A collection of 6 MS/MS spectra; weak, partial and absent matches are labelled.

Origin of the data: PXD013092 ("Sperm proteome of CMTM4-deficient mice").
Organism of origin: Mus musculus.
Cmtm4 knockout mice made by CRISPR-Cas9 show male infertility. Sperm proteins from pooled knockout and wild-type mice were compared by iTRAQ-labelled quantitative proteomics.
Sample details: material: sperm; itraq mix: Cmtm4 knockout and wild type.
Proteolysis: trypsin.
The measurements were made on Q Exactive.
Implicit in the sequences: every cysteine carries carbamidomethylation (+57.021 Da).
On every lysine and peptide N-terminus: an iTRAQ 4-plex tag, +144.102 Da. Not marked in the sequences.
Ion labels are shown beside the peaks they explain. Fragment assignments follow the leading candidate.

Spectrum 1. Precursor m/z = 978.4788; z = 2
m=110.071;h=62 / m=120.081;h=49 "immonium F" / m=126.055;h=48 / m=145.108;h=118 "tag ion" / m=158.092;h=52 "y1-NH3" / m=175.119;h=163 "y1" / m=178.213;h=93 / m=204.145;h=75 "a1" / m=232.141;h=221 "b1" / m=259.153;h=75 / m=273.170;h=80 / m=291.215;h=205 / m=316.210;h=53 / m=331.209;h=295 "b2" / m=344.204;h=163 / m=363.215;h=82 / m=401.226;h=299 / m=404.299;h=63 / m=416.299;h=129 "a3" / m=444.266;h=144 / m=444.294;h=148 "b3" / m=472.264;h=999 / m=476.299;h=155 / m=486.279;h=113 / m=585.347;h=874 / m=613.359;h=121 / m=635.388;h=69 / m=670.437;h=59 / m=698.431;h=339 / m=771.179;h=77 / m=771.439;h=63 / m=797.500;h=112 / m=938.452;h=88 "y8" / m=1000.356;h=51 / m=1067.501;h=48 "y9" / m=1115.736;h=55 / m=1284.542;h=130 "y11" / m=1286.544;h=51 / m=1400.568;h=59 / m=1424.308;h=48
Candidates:
1. SVLLDCGEGTFGQLCR	90%
Precursor error: +3.5 ppm
Share of listed intensity explained: 25%
Organism: Mus musculus

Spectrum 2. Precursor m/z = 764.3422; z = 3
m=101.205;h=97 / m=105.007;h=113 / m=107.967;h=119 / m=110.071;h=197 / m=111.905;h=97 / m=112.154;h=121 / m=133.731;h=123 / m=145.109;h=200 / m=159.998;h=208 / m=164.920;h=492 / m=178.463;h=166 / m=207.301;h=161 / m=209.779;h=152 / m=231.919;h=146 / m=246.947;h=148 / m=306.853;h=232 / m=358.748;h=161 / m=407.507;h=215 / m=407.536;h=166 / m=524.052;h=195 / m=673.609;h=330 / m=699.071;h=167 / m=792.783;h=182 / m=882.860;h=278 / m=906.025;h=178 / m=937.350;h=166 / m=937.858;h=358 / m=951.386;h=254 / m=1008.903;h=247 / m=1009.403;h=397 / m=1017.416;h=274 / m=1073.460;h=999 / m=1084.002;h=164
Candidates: unidentified

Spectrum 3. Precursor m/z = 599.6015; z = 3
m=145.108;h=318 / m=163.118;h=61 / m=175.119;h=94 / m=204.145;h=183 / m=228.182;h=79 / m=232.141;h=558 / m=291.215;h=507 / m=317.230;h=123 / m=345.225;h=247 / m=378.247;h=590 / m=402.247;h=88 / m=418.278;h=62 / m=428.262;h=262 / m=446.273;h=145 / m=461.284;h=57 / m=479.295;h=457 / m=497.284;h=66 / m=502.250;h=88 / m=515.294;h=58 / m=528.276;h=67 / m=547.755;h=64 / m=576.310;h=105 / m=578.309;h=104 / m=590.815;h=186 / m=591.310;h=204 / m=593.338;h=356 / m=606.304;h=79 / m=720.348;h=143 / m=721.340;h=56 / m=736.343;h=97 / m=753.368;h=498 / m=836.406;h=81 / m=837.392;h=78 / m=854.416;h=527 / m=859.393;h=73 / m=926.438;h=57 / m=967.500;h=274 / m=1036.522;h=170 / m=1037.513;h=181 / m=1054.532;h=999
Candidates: no reliable match

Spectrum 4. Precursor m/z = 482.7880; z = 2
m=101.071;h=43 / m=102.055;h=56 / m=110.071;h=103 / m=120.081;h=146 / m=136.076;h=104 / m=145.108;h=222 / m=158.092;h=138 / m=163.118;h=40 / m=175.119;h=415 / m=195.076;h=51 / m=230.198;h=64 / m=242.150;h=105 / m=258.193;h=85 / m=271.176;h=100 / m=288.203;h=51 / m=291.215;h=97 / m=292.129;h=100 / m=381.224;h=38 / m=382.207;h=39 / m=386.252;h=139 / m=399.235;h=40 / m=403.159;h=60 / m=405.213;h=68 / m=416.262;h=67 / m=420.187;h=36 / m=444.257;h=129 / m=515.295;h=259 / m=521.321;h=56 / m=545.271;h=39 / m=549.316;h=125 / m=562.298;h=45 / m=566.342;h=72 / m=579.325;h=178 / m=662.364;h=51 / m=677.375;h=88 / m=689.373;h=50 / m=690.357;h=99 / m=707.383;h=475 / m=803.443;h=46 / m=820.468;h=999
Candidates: unknown

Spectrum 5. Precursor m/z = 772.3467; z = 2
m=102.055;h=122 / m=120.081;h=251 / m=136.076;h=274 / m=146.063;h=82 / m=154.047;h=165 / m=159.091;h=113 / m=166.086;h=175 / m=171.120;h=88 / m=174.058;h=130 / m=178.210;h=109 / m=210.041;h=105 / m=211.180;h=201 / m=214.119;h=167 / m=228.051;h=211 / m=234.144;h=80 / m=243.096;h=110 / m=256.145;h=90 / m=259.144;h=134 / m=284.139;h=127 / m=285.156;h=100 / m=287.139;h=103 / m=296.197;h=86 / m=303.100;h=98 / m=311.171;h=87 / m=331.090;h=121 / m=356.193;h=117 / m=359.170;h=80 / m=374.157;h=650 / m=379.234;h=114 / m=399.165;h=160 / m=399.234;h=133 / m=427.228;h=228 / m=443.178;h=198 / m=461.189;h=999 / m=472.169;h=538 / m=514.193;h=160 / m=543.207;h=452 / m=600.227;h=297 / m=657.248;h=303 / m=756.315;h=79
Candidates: unassigned

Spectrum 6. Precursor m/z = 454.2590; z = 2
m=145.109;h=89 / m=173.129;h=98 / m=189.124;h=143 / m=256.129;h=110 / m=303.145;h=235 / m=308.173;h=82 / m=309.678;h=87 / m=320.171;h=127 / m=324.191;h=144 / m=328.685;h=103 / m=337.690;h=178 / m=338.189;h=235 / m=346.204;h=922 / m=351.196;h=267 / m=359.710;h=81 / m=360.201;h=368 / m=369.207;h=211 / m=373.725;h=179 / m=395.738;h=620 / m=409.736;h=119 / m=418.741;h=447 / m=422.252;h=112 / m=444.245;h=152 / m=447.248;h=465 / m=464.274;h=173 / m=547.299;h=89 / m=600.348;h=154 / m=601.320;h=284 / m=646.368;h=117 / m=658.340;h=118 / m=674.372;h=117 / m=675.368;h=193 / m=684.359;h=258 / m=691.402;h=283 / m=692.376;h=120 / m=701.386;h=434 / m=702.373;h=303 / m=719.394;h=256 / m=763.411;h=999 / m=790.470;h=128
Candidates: none found